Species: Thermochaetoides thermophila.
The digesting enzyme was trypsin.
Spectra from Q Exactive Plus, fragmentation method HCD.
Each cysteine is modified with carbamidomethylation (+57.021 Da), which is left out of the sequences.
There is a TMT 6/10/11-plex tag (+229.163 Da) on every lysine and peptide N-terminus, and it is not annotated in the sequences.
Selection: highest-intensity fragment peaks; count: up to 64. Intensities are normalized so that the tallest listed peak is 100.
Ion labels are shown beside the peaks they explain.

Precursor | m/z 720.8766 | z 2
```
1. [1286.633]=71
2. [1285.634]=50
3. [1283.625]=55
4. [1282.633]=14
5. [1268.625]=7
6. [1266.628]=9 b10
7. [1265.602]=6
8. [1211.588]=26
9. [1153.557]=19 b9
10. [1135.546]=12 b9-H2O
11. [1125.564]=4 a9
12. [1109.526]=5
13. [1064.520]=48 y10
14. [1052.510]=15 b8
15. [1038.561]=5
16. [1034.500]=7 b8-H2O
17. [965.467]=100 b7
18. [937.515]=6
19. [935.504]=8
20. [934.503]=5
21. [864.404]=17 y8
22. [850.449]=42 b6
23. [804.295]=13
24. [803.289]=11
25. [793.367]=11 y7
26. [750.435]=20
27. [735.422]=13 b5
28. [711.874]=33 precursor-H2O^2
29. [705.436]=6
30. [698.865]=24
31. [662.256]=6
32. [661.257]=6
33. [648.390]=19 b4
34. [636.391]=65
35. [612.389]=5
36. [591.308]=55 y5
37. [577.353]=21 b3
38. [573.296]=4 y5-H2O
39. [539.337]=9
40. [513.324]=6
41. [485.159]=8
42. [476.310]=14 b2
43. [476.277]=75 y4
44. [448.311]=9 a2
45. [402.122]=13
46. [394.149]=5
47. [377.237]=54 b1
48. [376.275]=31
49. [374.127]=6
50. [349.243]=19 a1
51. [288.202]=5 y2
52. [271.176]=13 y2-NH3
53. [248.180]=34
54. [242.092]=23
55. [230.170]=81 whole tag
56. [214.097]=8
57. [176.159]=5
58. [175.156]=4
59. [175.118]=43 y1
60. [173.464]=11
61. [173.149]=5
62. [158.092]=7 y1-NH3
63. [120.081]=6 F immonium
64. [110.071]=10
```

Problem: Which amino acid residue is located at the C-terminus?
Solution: R (arginine).

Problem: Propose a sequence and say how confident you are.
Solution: FVTASDDSTLR
ID confidence: very high

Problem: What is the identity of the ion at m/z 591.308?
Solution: The peak at m/z 591.308 comes from y5, that is, the last 5 residues (DSTLR), charge 1+.

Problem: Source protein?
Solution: Polyadenylation factor subunit 2 (CTHT_0069460, G0SHB8, Chaetomium thermophilum), residues 190 to 200.

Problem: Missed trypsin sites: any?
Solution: None.